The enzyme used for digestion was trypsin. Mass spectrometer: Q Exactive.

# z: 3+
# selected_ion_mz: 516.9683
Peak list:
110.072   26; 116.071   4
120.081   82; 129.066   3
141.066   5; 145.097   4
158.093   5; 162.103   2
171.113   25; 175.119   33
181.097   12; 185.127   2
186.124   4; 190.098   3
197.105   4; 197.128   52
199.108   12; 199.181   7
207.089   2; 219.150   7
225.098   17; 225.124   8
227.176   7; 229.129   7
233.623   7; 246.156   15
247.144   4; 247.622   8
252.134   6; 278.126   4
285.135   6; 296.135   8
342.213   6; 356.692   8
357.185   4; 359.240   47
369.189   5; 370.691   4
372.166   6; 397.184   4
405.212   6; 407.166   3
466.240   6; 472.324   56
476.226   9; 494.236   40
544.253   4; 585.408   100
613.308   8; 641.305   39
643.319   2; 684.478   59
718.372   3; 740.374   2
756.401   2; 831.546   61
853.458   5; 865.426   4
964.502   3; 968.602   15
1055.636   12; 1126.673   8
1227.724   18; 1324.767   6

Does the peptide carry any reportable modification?
Yes, it is modified: cyclisation to pyroglutamate on the N-terminus.

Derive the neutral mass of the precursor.
By the relation M = (m/z − 1.00728) × 3, M is 1547.883 Da.

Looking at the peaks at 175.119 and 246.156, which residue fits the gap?
For a gap of 71.037, the match is alanine (A), with residue mass 71.037.

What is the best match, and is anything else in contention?
[-17.0265]-QLPTASHFVLILAR (very strong, 99%)

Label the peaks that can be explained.
110.07,imm. H
120.08,imm. F
158.09,y1-NH3
171.11,int. PT-CO
175.12,y1
181.10,int. PT-H2O
185.13,int. LA
197.11,int. SH-CO
197.13,a2
199.11,int. PT
199.18,int. LI-CO
207.09,int. SH-H2O
219.15,int. FV-CO
225.10,int. SH
225.12,b2
227.18,int. LI
229.13,y2-NH3
246.16,y2
247.14,int. FV
278.13,int. ASH-H2O
285.14,int. HF
296.14,int. ASH
342.21,y3-NH3
359.24,y3
372.17,int. SHF
397.18,int. TASH
405.21,b4-H2O
472.32,y4
494.24,int. PTASH
585.41,y5
641.31,int. PTASHF
684.48,y6
831.55,y7
865.43,b8
968.60,y8
1055.64,y9
1126.67,y10
1227.72,y11
1324.77,y12